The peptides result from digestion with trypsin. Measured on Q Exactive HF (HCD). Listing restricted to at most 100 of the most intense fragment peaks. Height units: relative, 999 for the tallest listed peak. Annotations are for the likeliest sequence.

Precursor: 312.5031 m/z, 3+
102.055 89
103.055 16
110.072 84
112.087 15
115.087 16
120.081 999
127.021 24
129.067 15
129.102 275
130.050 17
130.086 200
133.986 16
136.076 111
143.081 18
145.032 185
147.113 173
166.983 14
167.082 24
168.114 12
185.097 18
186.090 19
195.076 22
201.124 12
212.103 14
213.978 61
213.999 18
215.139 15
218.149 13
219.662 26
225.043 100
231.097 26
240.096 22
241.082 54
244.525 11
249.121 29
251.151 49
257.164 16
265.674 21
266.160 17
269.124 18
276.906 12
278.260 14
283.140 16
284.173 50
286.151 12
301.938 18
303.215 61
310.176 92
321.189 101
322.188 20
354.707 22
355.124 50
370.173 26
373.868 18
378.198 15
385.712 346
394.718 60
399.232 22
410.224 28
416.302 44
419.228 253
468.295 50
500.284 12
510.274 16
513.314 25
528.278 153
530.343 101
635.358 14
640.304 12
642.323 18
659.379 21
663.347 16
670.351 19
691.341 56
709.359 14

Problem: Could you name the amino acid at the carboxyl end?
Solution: K = lysine.

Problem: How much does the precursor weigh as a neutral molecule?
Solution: 934.487 Da. Working: subtract the proton mass 1.00728 from the m/z, then multiply by 3.

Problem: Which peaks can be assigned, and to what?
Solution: 120.081 is F immonium | 385.712 is y6-H2O²⁺ | 129.102 is y1-H2O | 130.086 is y1-NH3 | 147.113 is y1 | 530.343 is y4 | 321.189 is y5-H2O²⁺ | 102.055 is E immonium | 303.215 is y2 | 394.718 is y6²⁺ | 416.302 is y3 | 249.121 is a2 | 513.314 is y4-NH3 | 265.674 is y4²⁺ | 659.379 is y5 | 257.164 is y4-NH3²⁺ | 112.087 is R-NH3 immonium

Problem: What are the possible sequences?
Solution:
- FEENLRK (99%)

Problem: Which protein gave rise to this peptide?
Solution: Nesprin-1 (Syne1, Q6ZWR6), residues 1555 to 1561.

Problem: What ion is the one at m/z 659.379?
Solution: Peak m/z 659.379 -> y5: the last 5 residues (ENLRK), charge 1+.

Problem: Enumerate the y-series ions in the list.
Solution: y1, y2, y3, y4, y5 and y6.

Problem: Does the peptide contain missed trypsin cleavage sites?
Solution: 1, namely after R6.